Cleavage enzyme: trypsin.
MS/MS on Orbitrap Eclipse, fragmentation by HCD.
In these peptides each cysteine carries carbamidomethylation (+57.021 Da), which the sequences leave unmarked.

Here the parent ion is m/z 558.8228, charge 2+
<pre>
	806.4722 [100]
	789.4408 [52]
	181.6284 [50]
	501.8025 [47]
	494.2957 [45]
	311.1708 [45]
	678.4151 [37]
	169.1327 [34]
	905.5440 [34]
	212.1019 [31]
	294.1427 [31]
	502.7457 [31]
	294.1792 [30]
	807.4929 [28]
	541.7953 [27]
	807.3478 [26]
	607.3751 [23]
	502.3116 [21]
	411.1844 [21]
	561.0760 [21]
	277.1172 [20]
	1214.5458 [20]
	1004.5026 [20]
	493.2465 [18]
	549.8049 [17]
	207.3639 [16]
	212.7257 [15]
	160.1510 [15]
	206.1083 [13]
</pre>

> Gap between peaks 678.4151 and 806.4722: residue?
That is a gap of 128.0571, so it matches glutamine (Q) (residue mass 128.0586).

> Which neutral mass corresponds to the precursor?
1115.631 Da, calculated as (m/z − 1.00728) × 2.

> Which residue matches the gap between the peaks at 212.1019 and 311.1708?
They sit 99.0689 apart, and that matches valine (V) (residue mass 99.0684).

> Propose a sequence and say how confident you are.
NPVQAISLFK
Estimated confidence: 0.99

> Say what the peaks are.
y2 at 294.1792, y4 at 494.2957, y5 at 607.3751, y6 at 678.4151, y7 at 806.4722, y8 at 905.5440, y9++ at 501.8025, b2 at 212.1019, b3 at 311.1708, y7-NH3 at 789.4408, b3-NH3 at 294.1427

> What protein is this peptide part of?
Heme A synthase COX15 (COX15, P40086), residues 272 to 281.